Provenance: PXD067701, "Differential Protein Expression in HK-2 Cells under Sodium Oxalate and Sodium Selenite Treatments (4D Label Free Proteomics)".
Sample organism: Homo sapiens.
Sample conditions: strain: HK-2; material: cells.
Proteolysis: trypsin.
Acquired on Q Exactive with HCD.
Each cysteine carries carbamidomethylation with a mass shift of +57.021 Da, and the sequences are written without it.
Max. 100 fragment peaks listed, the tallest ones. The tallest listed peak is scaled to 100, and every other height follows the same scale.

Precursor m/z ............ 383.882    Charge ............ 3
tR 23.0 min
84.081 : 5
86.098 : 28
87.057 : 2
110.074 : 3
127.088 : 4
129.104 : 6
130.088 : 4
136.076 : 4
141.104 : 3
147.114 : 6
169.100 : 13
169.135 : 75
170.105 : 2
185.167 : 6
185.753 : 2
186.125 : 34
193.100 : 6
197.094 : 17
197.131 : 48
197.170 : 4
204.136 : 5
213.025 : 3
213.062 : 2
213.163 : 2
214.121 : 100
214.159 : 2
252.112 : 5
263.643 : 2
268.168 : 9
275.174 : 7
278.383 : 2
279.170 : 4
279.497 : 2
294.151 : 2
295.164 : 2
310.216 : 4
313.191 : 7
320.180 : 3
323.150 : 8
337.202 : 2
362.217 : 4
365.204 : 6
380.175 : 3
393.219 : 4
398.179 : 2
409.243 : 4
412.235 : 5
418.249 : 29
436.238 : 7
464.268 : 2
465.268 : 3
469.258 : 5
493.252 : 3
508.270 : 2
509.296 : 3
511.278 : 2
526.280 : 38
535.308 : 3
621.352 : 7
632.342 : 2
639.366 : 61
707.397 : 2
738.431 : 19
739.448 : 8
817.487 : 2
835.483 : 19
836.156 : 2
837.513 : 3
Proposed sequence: QWPVQVQHK, about even or QWVPQVQHK, less likely
Fragment annotation, taking the likeliest candidate: 147.114 -> y1, 412.235 -> y3, 639.366 -> y5, 320.180 -> y5++, 738.431 -> y6, 835.483 -> y7, 418.249 -> y7++, 511.278 -> y8++, 129.104 -> y1-H2O, 130.088 -> y1-NH3, 493.252 -> b4-H2O, 84.081 -> immonium K-NH3, 110.074 -> immonium H
Likely also present: VNVPVIGGHAGK (3+), giving 204.136 -> y2, 214.121 -> b2, 275.174 -> y3, 313.191 -> b3, 469.258 -> y5, 526.280 -> y6